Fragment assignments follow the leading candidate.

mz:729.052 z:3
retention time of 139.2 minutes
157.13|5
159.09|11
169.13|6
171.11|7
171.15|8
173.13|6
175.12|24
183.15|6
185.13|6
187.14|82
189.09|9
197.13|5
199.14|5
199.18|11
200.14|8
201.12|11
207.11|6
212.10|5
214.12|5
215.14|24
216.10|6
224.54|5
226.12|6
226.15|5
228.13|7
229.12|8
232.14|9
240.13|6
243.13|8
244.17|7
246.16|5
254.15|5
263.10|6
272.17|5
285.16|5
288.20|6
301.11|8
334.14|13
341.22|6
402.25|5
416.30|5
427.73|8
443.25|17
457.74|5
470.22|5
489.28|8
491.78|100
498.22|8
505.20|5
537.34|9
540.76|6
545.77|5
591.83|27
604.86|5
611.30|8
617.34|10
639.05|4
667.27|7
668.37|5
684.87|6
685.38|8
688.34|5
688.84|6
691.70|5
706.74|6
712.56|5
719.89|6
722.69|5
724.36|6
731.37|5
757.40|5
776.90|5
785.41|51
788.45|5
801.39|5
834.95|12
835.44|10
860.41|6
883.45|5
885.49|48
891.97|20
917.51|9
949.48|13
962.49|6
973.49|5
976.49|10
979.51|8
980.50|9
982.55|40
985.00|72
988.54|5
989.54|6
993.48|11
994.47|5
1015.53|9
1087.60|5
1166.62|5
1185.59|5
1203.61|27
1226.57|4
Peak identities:
* 491.78 = y_8++
* 885.49 = y_7
* 982.55 = y_8
* 1203.61 = b_10
* 443.25 = y_7++
* 334.14 = b_3-H2O
* 159.09 = W immonium
* 993.48 = b_8
* 917.51 = y_15++
* 189.09 = b_2
* 200.14 = y_3-NH3++
* 667.27 = b_5
* 416.30 = y_3
* 1185.59 = b_10-H2O
* 788.45 = y_6
* 545.77 = b_9++
Top candidate: STYWEKPTPLPPGWEIRK [99%]
Modifications: none | Calculated mass: 2184.1368 Da | Matched intensity: 29% | Backbone bonds with an ion: 9 of 17 | Source protein: E3 ubiquitin-protein ligase Su(dx) (Su(dx), Q9Y0H4) | Protein's organism: Drosophila melanogaster | Neutral mass: 2184.134 Da | Stretches of unproven order: S1-T2, W4-E5, K6-T8, G13-E15, I16-K18

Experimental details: The sample comes from Drosophila melanogaster. S2R+ cells depleted by dsRNA over 6 days, MG132 for 6 h before RIPA lysis; SILAC heavy/light lysates mixed 1:1, in-gel trypsin digestion, C18 StageTips; LC-MS/MS on Q Exactive Plus, MaxQuant quantification. Protein digestion was performed with trypsin. Run on Q Exactive Plus, fragmented with HCD.